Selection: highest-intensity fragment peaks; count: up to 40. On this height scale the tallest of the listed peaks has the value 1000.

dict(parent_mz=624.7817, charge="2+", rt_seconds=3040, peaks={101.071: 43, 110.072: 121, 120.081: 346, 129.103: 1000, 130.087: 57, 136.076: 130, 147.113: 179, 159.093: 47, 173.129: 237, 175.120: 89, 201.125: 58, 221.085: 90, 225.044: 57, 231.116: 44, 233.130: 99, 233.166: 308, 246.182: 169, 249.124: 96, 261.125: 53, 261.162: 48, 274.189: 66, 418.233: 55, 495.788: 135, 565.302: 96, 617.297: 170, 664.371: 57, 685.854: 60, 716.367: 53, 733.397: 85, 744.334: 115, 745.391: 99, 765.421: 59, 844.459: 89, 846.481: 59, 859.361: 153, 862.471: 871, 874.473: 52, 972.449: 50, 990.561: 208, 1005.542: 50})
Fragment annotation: y1+ +R = 175.120, y6+ = 744.334, y7+ +D = 859.361, y8+ +I = 972.449, a2+ = 249.124, F immonium = 120.081, Y immonium = 136.076
Putative peptide: EFIDSYGFDR
Conf.: 0.90
Theoretical neutral mass: 1247.5459 Da
Mass error: +2.4 ppm
Explained intensity: 17%
Bond coverage: 4 of 9
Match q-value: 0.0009
Protein match: ATPase expression protein 2, mitochondrial (AEP2, P22136)
Neutral mass: 1247.549 Da

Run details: Sample species: Saccharomyces cerevisiae. Conditions of this sample: material: mitochondria; genotype: wild type; method: Orbitrap Exploris 480, DDA positive mode. The digest was prepared with trypsin. Dissociation method: HCD.